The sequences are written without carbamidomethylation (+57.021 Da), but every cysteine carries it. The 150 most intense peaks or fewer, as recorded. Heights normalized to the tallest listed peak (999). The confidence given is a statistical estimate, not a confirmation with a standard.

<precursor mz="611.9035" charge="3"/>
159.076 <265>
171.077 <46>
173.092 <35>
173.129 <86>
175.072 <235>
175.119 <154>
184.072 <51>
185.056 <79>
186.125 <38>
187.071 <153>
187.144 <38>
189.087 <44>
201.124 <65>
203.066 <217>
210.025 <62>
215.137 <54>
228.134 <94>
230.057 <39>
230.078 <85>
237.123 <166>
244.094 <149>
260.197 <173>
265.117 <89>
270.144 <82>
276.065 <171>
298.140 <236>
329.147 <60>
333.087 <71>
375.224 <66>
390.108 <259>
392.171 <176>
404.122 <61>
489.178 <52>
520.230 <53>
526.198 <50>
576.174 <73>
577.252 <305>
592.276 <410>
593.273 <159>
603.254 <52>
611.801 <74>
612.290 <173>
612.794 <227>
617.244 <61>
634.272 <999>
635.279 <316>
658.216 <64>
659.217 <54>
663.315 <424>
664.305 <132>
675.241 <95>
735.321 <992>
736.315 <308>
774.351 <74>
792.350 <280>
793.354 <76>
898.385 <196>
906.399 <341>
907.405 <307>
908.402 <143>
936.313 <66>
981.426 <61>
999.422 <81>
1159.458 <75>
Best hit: GECDNVCTYTGGQCGR
Chance of being right: 99%
PTMs: only the fixed ones
Calculated mass: 1832.6876 Da
Explained intensity: 50%
Bonds covered: 11 of 15
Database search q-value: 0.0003
From protein: Probable serine protease inhibitor (THAPSDRAFT_23814, B8C789)
Precursor neutral mass: 1832.689 Da
Identified fragments: 159.076 [a2] | 175.119 [y1] | 187.071 [b2] | 230.078 [DN internal] | 237.123 [TY-CO internal] | 265.117 [TY internal] | 276.065 [CD internal] | 329.147 [DNV internal] | 390.108 [CDN internal] | 392.171 [y3] | 489.178 [CDNV internal] | 520.230 [y4] | 526.198 [CTYT internal] | 576.174 [b5] | 577.252 [y5] | 617.244 [y6-NH3] | 634.272 [y6] | 635.279 [y6 isotope] | 658.216 [b6-NH3] | 659.217 [b6-NH3 isotope] | 675.241 [b6] | 735.321 [y7] | 898.385 [y8] | 936.313 [b8] | 981.426 [y9-H2O] | 999.422 [y9] | 1159.458 [y10]

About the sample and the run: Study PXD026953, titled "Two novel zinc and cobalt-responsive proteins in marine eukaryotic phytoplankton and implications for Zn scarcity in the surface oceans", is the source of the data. The study asks how marine diatoms respond at the proteome level to scarce zinc and cobalt, and identifies two Zn/Co responsive proteins (ZCRP-A and ZCRP-B). In this dataset, Thalassiosira pseudonana cultures grown with added zinc (no cobalt) or with a range of added cobalt (no zinc) were analysed by label-free global proteomics. Recorded for this sample: organism: Thalassiosira pseudonana; strain: CCMP1335; material: whole cells; treatment: cobalt added (no zinc); time: log phase; medium: EDTA-buffered trace metal seawater medium. The sample was digested using trypsin. MS used: Q Exactive.